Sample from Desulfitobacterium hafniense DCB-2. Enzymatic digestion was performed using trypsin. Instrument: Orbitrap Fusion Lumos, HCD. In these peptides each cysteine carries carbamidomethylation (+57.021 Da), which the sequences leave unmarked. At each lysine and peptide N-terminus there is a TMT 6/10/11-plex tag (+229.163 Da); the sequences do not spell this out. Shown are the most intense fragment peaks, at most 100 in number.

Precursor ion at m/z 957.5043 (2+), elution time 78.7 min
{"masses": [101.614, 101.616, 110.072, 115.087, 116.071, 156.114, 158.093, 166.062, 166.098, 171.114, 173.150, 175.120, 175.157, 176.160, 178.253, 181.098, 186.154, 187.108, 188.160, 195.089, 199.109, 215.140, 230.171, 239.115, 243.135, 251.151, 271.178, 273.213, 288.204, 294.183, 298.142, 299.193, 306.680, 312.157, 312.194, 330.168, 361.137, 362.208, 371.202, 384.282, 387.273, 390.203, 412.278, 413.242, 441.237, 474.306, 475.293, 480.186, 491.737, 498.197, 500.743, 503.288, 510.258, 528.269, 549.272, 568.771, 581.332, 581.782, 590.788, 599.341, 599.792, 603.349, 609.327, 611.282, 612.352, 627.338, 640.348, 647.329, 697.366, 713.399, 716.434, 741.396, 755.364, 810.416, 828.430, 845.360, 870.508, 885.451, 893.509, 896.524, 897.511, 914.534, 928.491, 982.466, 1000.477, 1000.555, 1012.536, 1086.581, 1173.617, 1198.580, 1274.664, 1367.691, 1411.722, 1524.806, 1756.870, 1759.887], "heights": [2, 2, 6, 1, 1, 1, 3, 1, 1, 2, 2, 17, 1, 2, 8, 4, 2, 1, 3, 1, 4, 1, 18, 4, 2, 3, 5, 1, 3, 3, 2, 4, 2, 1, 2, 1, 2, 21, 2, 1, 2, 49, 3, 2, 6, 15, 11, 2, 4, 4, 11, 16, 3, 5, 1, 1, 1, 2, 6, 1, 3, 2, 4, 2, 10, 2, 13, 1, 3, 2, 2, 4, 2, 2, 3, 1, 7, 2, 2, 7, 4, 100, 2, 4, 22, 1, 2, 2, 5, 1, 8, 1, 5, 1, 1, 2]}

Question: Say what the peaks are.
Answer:
- y1, 175.120
- y2, 288.204
- y3, 387.273
- y4, 474.306
- y5, 603.349
- y6, 716.434
- y8, 914.534
- y10, 1086.581
- y11, 1173.617
- y12, 1274.664
- y13, 1411.722
- y14, 1524.806
- b1, 390.203
- b2, 503.288
- b3, 640.348
- b4, 741.396
- b5, 828.430
- b6, 885.451
- b7, 1000.477
- b7++, 500.743
- b8++, 549.272
- b9, 1198.580
- b9++, 599.792
- y1-NH3, 158.093
- y2-NH3, 271.178
- y8-H2O, 896.524
- y8-NH3, 897.511
- y9-NH3, 1012.536
- y13-H2O++, 697.366
- b5-H2O, 810.416
- b7-H2O, 982.466
- b7-H2O++, 491.737
- b9-H2O++, 590.788
- b10-H2O++, 647.329
- b12-H2O++, 755.364
- a1, 362.208
- a2, 475.293
- a3, 612.352
- a4, 713.399
- int(PT-CO), 171.114
- int(PT-H2O), 181.098
- int(SV), 187.108
- int(PT), 199.109
- int(TL), 215.140
- int(HT), 239.115
- int(LE), 243.135
- int(IH), 251.151
- int(PTL-H2O), 294.183
- int(LES-H2O), 312.157
- int(PTL), 312.194
- int(LES), 330.168
- int(TSGD), 361.137
- int(PTLE), 441.237
- int(PTLES), 528.269
- int(PTLESV), 627.338
- imm H, 110.072
- tag ion, 230.171

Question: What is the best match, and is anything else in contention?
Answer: CIHTSGDPTLESVIR (prob. 99%)

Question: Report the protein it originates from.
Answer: Precorrin-8X methylmutase CbiC/CobH (Dhaf_1303, B8G241), residues 38 to 52.